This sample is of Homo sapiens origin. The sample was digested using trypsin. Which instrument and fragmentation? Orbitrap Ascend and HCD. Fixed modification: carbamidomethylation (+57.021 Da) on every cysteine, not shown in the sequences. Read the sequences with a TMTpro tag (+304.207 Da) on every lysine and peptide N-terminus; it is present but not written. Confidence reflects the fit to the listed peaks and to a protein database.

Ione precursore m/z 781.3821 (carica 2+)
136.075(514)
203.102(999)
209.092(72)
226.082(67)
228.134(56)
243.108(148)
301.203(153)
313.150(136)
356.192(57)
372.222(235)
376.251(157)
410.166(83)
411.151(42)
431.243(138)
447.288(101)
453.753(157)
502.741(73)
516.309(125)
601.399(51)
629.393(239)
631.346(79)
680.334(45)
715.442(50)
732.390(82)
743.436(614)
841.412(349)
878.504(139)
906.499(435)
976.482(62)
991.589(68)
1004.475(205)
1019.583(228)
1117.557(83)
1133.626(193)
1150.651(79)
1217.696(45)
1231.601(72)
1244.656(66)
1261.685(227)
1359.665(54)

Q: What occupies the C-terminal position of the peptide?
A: S, serine.

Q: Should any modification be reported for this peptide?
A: Yes, the peptide carries phosphorylation on S3.

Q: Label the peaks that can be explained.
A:
203.102	y2
376.251	b1
447.288	b2
841.412	b5
1004.475	b6
1117.557	b7
1231.601	b8
1359.665	b9
313.150	y3-H2O
516.309	b3-H3PO4
629.393	b4-H3PO4
743.436	b5-H3PO4
906.499	b6-H3PO4
1019.583	b7-H3PO4
1133.626	b8-H3PO4
1261.685	b9-H3PO4
976.482	a6
732.390	precursor-H3PO4++
228.134	internal-LN
243.108	internal-NQ
356.192	internal-LNQ
136.075	Y immonium

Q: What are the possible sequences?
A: AAS[Phospho]LNYLNQPS
Posterior probability: 0.99